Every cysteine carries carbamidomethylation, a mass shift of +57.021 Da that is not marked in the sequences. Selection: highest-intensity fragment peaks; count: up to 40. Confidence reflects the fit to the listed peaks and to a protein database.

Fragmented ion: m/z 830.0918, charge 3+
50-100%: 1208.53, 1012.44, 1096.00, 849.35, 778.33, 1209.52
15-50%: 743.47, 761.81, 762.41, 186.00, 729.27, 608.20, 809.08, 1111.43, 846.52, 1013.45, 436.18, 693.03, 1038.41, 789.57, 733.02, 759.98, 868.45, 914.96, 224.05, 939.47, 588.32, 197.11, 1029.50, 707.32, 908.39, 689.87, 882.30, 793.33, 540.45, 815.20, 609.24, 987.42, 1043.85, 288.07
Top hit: GGALTATTHEVGGKPVYAAVGDFNR
Estimated confidence: 99%
Calculated mass: 2487.2506 Da; Precursor mass error: +1.2 ppm; Backbone bonds with an ion: 13 of 24; Observed mass: 2487.254 Da
Assigned peaks: 436.18 [y3]; 608.20 [y5]; 707.32 [y6]; 778.33 [y7]; 849.35 [y8]; 1012.44 [y9]; 1111.43 [y10]; 1208.53 [y11]; 908.39 [y17^2]; 1096.00 [y21^2]; 186.00 [b3]; 939.47 [b10]; 1038.41 [b11]; 793.33 [b9-NH3]; 882.30 [b19-H2O^2]; 1013.45 [y9 M+1]; 1209.52 [y11 M+1]

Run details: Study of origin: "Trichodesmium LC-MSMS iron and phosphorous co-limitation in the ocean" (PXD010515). Source species: Trichodesmium erythraeum IMS101. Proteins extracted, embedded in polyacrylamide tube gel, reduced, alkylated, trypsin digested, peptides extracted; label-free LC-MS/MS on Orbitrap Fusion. Sample details: strain: IMS101. Enzyme: trypsin. For these measurements the instrument was Orbitrap Fusion. The fragment scans are low resolution (about ±0.5 m/z).